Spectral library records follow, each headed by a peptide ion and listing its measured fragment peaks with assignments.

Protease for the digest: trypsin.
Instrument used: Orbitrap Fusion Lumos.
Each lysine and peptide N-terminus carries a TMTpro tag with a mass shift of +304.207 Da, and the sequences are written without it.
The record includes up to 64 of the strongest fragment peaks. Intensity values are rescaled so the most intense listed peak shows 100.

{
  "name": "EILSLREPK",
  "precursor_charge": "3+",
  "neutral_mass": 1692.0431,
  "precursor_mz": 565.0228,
  "mzs": [156.077, 226.822, 230.170, 232.177, 267.109, 274.689, 305.214, 323.225, 365.227, 388.289, 393.256, 406.262, 420.242, 434.257, 451.320, 508.826, 547.339, 548.376, 559.351, 630.404, 630.899, 631.379, 659.407, 660.425, 677.416, 695.427, 747.456, 766.464, 766.965, 767.461, 769.470, 769.970, 812.965, 816.491, 839.476, 848.479, 860.543, 861.531, 963.574, 969.572, 973.573, 975.593, 990.568, 991.574, 999.616, 1033.630, 1104.680, 1105.664, 1128.658, 1129.668, 1146.710, 1370.778, 1371.782, 1374.780, 1375.780, 1378.802, 1379.803, 1382.815, 1403.775, 1404.779, 1406.798, 1407.801, 1410.803, 1411.812],
  "intensities": [8.8, 12.2, 9.7, 1.7, 1.7, 4.7, 4.7, 2.3, 1.7, 2.9, 2.6, 2.2, 2.5, 10.8, 7.9, 6.3, 9.9, 21.8, 6.3, 5.2, 5.2, 7.5, 4.7, 8.3, 4.1, 2.7, 8.8, 25.3, 29.8, 32.7, 70.0, 100.0, 3.7, 2.9, 1.8, 3.3, 1.8, 2.2, 1.7, 4.0, 2.4, 3.7, 2.4, 2.4, 2.4, 2.1, 3.2, 2.8, 1.7, 1.9, 2.3, 11.2, 15.0, 11.5, 16.5, 12.5, 13.3, 38.4, 2.8, 4.3, 2.6, 3.1, 6.1, 8.4],
  "assignment": ["", "", "", "", "", "y2 2+", "intact tag", "", "", "", "", "a1", "", "b1", "y1", "b6 2+", "b2", "y2", "parent-NH3 3+", "y8 2+", "", "", "y3-H2O", "b3", "y3", "", "b4", "", "", "", "", "", "", "y4-NH3", "", "", "b5", "", "", "", "", "", "", "", "b6-NH3", "y6", "", "", "b7-NH3", "b7-NH3 13C", "y7", "", "", "", "", "", "", "", "", "", "", "", "", ""]
}
Estimated probability: 0.99

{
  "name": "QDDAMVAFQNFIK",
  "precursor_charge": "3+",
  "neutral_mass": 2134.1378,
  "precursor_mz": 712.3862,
  "mzs": [120.081, 136.075, 191.117, 219.113, 225.098, 226.082, 226.810, 226.826, 234.123, 243.108, 243.408, 262.118, 276.134, 302.156, 305.215, 332.167, 345.155, 367.686, 373.149, 388.288, 390.178, 433.206, 433.273, 450.317, 451.320, 468.284, 482.246, 482.739, 517.749, 518.260, 548.302, 564.405, 608.282, 661.382, 663.326, 706.376, 719.356, 733.359, 734.364, 745.408, 751.915, 788.455, 808.483, 816.995, 823.396, 825.516, 837.410, 864.404, 865.404, 874.539, 936.551, 950.466, 953.575, 963.469, 964.472, 1034.490, 1035.507, 1100.633, 1156.091, 1182.581, 1261.649, 1310.627, 1665.648, 1671.383],
  "intensities": [16.9, 2.2, 2.7, 5.2, 3.8, 3.0, 8.4, 47.7, 4.6, 5.2, 3.1, 4.3, 6.7, 2.1, 6.5, 3.9, 3.0, 9.0, 4.1, 3.3, 3.4, 12.7, 3.5, 3.4, 68.2, 2.1, 2.4, 18.8, 3.5, 4.6, 6.0, 58.7, 3.4, 2.2, 17.7, 2.4, 3.3, 3.8, 63.5, 2.4, 2.1, 2.4, 3.3, 2.2, 3.7, 18.5, 6.3, 2.6, 100.0, 2.6, 4.2, 2.5, 6.8, 3.5, 29.8, 5.9, 36.5, 2.6, 2.8, 6.4, 2.3, 2.2, 2.2, 2.0],
  "assignment": ["F immonium", "", "int. AF-CO", "int. AF", "", "", "", "", "int. NF-CO", "int. QN", "", "int. NF", "int. FQ", "int. AMV", "intact tag", "", "", "", "", "", "int. FQN", "", "b1", "", "y1", "", "", "", "", "", "b2", "y2", "", "", "b3", "", "", "", "b4", "", "", "", "y4-NH3", "", "", "y4", "a5", "", "b5", "", "y5-NH3", "", "y5", "", "b6", "", "b7", "y6", "", "b8", "", "b9", "", ""]
}
Estimated probability: 0.99

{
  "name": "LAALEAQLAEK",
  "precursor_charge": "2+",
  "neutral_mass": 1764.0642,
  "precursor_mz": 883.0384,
  "mzs": [226.818, 226.833, 230.170, 232.176, 233.186, 268.861, 305.214, 310.155, 379.748, 388.287, 390.303, 401.753, 418.298, 436.309, 451.320, 456.246, 478.788, 479.287, 489.335, 493.284, 513.264, 532.377, 560.372, 562.352, 580.361, 645.464, 651.400, 673.455, 730.935, 745.413, 764.483, 774.497, 802.499, 873.535, 874.524, 875.516, 890.560, 892.540, 963.578, 973.601, 1001.593, 1074.609, 1092.624, 1114.679, 1185.713, 1205.712, 1276.737, 1314.758, 1347.785, 1454.830, 1460.856, 1535.897, 1592.923, 1603.935, 1605.932, 1607.948, 1609.954],
  "intensities": [89.6, 12.1, 20.3, 6.7, 6.4, 4.0, 23.6, 4.3, 5.0, 11.3, 26.6, 10.3, 73.4, 4.0, 62.7, 4.7, 5.9, 14.9, 60.4, 7.6, 5.7, 5.3, 68.0, 4.9, 47.1, 4.8, 74.2, 48.5, 4.7, 7.3, 41.6, 8.8, 83.5, 51.6, 19.2, 7.2, 7.9, 25.8, 35.0, 11.0, 55.3, 5.9, 27.6, 34.0, 33.4, 26.2, 24.4, 32.5, 35.0, 5.1, 7.8, 14.5, 11.8, 29.9, 51.5, 27.3, 100.0],
  "assignment": ["", "", "", "", "", "", "intact tag", "", "", "", "a1", "", "b1", "", "y1", "", "", "", "b2", "", "", "a3", "b3", "y2-H2O", "y2", "a4", "y3", "b4", "", "", "y4", "", "b5", "b6", "parent-NH3 2+", "y5-NH3", "", "y5", "y6", "a7", "b7", "y7-H2O", "y7", "b8", "b9", "y8", "y9", "b10", "y10", "", "", "", "", "", "", "", ""]
}
Estimated probability: 0.99

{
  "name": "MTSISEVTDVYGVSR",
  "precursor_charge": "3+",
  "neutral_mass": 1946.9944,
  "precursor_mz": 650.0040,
  "mzs": [175.119, 201.123, 217.082, 226.811, 226.827, 245.125, 262.150, 270.145, 288.202, 294.661, 298.140, 303.666, 305.215, 316.150, 344.193, 360.208, 361.219, 369.212, 394.718, 403.723, 408.259, 412.730, 418.240, 436.254, 451.320, 468.244, 508.342, 516.313, 519.291, 537.301, 546.359, 564.277, 577.306, 581.303, 596.339, 606.323, 623.333, 624.334, 631.340, 680.372, 709.427, 719.407, 737.418, 783.365, 795.398, 806.439, 824.450, 847.447, 852.420, 878.437, 896.445, 925.498, 935.481, 953.492, 953.612, 995.516, 1052.564, 1106.542, 1124.555, 1137.531, 1141.547, 1143.550, 1211.587, 1268.637],
  "intensities": [14.2, 4.7, 17.7, 9.7, 26.4, 6.4, 10.1, 7.3, 7.6, 7.7, 6.0, 7.4, 6.9, 10.1, 4.1, 6.6, 4.8, 4.6, 4.4, 27.2, 3.8, 14.2, 38.5, 17.2, 15.0, 8.6, 4.9, 6.1, 7.8, 26.5, 5.0, 7.3, 5.1, 76.3, 6.4, 41.9, 6.8, 90.8, 13.5, 65.3, 13.5, 12.6, 46.5, 4.1, 58.3, 40.5, 27.6, 3.5, 5.9, 3.8, 100.0, 7.6, 14.6, 68.8, 4.0, 24.1, 5.5, 3.1, 13.5, 4.7, 6.7, 11.3, 13.9, 5.2],
  "assignment": ["y1", "int. SI", "int. SE", "", "", "y2-NH3", "y2", "", "", "", "int. SEV-H2O", "", "intact tag", "int. SEV", "y3-NH3", "", "y3", "", "", "", "a1", "", "y4", "b1", "", "", "", "", "b2-H2O", "b2", "", "y5-NH3", "", "y5", "a3", "b3-H2O", "", "b3", "", "y6", "a4", "b4-H2O", "b4", "", "y7", "b5-H2O", "b5", "", "", "y8-H2O", "y8", "a6", "b6-H2O", "b6", "", "y9", "b7", "y10-H2O", "y10", "", "", "", "y11", "b9"]
}
Estimated probability: 0.99

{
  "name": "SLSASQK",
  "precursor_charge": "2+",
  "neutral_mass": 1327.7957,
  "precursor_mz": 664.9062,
  "mzs": [217.229, 226.811, 226.826, 230.170, 231.080, 232.177, 233.184, 234.425, 243.367, 263.019, 305.214, 305.915, 348.257, 364.250, 376.250, 388.288, 392.246, 395.740, 450.327, 451.320, 477.332, 505.329, 508.341, 511.323, 539.315, 548.808, 565.360, 574.354, 579.378, 592.362, 622.384, 632.847, 655.898, 656.391, 693.421, 722.439, 737.445, 745.295, 750.432, 767.461, 790.474, 821.448, 824.479, 850.499, 860.483, 878.483, 896.503, 937.565, 944.522, 953.534, 1024.594, 1096.620, 1097.624, 1099.641, 1151.655, 1155.671, 1156.661, 1167.666, 1168.651, 1169.663, 1171.660, 1173.681],
  "intensities": [2.3, 3.2, 17.4, 12.3, 2.4, 5.1, 2.4, 2.1, 2.5, 2.6, 18.2, 2.0, 6.0, 3.5, 24.7, 5.7, 16.9, 2.4, 2.3, 27.9, 4.5, 10.8, 3.4, 4.2, 26.6, 2.5, 3.9, 2.6, 8.3, 15.4, 8.9, 9.6, 7.6, 3.5, 4.2, 2.5, 10.7, 3.8, 12.9, 4.2, 38.0, 3.2, 16.2, 4.3, 4.3, 13.6, 5.6, 8.3, 2.5, 12.9, 13.5, 3.4, 5.8, 10.5, 6.7, 6.1, 10.7, 39.0, 25.6, 49.7, 16.7, 100.0],
  "assignment": ["", "", "", "", "", "", "", "", "", "", "intact tag", "", "", "a1", "", "", "b1", "", "", "y1", "a2", "b2", "", "", "", "", "", "b3-H2O", "y2", "b3", "", "", "parent-H2O 2+", "parent-NH3 2+", "", "a5", "y4", "", "b5", "", "", "", "y5", "a6", "b6-H2O", "b6", "", "y6", "", "", "", "", "", "", "", "", "", "", "", "", "", ""]
}
Estimated probability: 0.98